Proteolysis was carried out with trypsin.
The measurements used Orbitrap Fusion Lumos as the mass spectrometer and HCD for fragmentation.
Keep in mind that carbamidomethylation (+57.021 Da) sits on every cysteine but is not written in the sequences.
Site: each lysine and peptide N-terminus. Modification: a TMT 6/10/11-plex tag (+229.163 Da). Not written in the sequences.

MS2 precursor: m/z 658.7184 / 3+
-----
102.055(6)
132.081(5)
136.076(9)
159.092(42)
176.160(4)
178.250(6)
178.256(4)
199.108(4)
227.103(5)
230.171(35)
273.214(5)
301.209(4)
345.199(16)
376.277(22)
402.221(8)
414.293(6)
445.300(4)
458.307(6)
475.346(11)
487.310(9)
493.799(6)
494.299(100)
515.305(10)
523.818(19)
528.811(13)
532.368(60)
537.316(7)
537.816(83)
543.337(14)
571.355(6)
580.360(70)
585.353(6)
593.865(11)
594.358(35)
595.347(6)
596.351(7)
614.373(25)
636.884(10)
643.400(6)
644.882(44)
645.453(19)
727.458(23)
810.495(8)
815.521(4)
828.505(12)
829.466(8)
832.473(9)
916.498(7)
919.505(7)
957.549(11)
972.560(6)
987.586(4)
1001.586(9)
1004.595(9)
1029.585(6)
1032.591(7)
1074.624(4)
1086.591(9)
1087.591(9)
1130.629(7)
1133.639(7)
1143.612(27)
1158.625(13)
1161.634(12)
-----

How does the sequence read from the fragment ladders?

The 3+ precursor ion, m/z 658.7184, has neutral mass 1973.133 Da.

In the y series, reading runs from the C-terminus and begins at water plus a proton (19.018):
y1 376.277: +357.259 = K(+229.16)
y2 475.346: +99.069 = V
y3 532.368: +57.022 = G
y4 645.453: +113.085 = L/I
Remainder from the last y ion to MH+: 1328.69 = an open gap

b series, N-terminal end first, starting from the mass of a proton (1.007):
b1 301.209: +300.202 = A with the terminal +229.16
b2 414.293: +113.084 = L/I
b3 543.337: +129.044 = E
b4 614.373: +71.036 = A
b5 727.458: +113.085 = L/I
b6 828.505: +101.047 = T
b7 957.549: +129.044 = E
b8 1086.591: +129.042 = E
b9 1143.612: +57.021 = G

b 1143.612 plus y 645.453 differs from the neutral mass plus two protons by 186.08 = W

The spectrum matches AIEALTEEGWLGVK, whose calculated mass is 1973.124 Da. Caveat: nothing in these steps tells L from I.

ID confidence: very high
Explained peaks: 102.055 imm(E), 159.092 imm(W), 230.171 tag ion, 273.214 a1, 301.209 b1, 376.277 y1, 414.293 b2, 475.346 y2, 532.368 y3, 543.337 b3, 614.373 b4, 645.453 y4, 727.458 b5, 810.495 b6-H2O, 828.505 b6, 957.549 b7, 1086.591 b8, 1087.591 b8 M+1, 1143.612 b9